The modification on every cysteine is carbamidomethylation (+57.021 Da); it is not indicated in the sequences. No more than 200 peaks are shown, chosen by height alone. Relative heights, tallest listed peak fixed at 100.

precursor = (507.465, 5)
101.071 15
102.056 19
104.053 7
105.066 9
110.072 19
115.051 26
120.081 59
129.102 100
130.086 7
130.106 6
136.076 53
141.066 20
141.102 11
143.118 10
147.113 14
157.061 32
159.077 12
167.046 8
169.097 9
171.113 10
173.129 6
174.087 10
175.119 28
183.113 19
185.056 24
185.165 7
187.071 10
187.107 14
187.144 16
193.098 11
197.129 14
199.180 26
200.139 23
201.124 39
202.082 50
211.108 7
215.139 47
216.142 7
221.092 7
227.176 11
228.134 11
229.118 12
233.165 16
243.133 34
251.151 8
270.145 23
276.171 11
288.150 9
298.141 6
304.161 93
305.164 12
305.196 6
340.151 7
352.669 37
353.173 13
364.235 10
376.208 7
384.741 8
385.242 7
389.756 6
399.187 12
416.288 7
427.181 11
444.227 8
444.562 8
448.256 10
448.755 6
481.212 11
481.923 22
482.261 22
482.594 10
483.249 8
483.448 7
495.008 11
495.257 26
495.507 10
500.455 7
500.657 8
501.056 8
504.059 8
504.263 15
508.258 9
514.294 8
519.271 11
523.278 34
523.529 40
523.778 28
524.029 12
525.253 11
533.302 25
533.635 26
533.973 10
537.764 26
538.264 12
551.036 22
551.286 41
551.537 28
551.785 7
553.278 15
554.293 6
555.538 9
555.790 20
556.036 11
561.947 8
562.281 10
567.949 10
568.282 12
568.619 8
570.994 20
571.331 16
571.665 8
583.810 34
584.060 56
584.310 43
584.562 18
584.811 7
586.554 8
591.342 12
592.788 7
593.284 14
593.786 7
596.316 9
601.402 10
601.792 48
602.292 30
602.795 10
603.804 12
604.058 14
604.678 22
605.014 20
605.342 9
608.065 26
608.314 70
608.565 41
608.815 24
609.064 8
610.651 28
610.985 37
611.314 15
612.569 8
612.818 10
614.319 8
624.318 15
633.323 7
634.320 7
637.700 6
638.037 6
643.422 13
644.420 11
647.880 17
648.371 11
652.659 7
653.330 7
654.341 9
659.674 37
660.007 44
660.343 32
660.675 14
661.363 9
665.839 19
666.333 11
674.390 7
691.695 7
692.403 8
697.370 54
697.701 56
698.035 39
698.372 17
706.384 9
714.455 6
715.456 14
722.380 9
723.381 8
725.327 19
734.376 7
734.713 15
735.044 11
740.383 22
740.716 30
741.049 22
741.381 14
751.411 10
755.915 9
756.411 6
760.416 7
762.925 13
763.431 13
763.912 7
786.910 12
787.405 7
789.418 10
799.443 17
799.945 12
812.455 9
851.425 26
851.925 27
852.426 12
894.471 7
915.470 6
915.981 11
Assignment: SNLELFKEELKQIQEERDER - firm, 99%
Modifications: none | Formula: C108H177N31O39 | Calculated mass: 2532.2820 Da | Source protein: U2 snRNP-associated SURP motif-containing protein (U2SURP, O15042) | Residues: 202-221 | Protein's organism: Homo sapiens | Observed mass: 2532.289 Da | Residues the ladder does not order: S1-N2, F6-K7, I13-E15, R17-D18
Annotated peaks: y2 at 304.161, imm. F at 120.081, y16^3 M+1 at 697.701, y16^3 at 697.370, b2 at 202.082, y9^2 at 601.792, y15^3 M+1 at 660.007, y16^3 M+2 at 698.035, y5^2 at 352.669, y15^3 at 659.674, y15^3 M+2 at 660.343, y17^3 M+1 at 740.716, y9^2 M+1 at 602.292, y1 at 175.119, y13^2 M+1 at 851.925, y13^2 at 851.425, y8^2 at 537.764, b2-NH3 at 185.056, y11^3 M+1 at 482.261, y17^3 at 740.383, y11^3 at 481.923, y17^3 M+2 at 741.049, y10^2 at 665.839, imm. E at 102.056, y16^3 M+3 at 698.372, imm. Q at 101.071, p-NH3^5 M+1 at 504.263, y15^3 M+3 at 660.675, y9-NH3^2 at 593.284, y17^3 M+3 at 741.381, y5^2 M+1 at 353.173, y13^2 M+2 at 852.426, y2 M+1 at 305.164, y12^2 at 786.910, y8^2 M+1 at 538.264, y13^3 M+1 at 568.282, b4-NH3 at 427.181, y13^3 at 567.949, a2 at 174.087, y9^2 M+2 at 602.795, y11^3 M+2 at 482.594, y11^2 at 722.380, y4^2 at 288.150, y10^3 at 444.227, y10^3 M+1 at 444.562, y13^3 M+2 at 568.619, p-NH3^5 at 504.059, y9-H2O^2 at 592.788, y12^2 M+1 at 787.405, y9-NH3^2 M+1 at 593.786, b3-NH3 at 298.141

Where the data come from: Organism of origin: Homo sapiens. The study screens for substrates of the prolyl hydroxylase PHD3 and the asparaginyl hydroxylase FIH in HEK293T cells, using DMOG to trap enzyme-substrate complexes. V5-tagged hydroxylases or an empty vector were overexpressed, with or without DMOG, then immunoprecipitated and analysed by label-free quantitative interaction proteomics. Proteins were cut into peptides with trypsin. The fragmentation method was HCD.